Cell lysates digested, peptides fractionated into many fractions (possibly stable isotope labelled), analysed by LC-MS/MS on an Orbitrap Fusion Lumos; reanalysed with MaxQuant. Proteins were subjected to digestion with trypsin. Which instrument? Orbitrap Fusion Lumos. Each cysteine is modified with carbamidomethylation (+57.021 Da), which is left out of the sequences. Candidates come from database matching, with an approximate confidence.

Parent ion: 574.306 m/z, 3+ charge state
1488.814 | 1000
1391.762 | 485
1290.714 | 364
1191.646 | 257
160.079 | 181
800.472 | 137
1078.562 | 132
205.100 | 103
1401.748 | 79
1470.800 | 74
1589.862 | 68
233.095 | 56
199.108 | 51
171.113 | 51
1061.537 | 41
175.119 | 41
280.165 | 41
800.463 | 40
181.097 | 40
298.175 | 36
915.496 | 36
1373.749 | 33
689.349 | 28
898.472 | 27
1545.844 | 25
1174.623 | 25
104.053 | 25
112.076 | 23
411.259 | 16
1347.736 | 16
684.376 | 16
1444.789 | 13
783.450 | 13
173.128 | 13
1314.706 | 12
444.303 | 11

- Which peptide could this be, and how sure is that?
  MTPTVLYDVQELRR
ID confidence: 99%

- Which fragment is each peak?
  - imm M, 104.053
- int(TP-CO), 171.113
- y1, 175.119
- int(TP-H2O), 181.097
- int(TP), 199.108
- a2, 205.100
- b2, 233.095
- int(PTV-H2O), 280.165
- int(PTV), 298.175
- int(PTVL), 411.259
- y3, 444.303
- y5-NH3, 684.376
- int(PTVLYD), 689.349
- y6-NH3, 783.450
- y6, 800.472
- y7-NH3, 898.472
- y7, 915.496
- y8-NH3, 1061.537
- y8, 1078.562
- y9-NH3, 1174.623
- y9, 1191.646
- y10, 1290.714
- y11-H2O, 1373.749
- y11, 1391.762
- y12-H2O, 1470.800
- y12, 1488.814
- y13, 1589.862

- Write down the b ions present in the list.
  b2.

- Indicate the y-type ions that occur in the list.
  y1, y3, y6, y7, y8, y9, y10, y11, y12 and y13.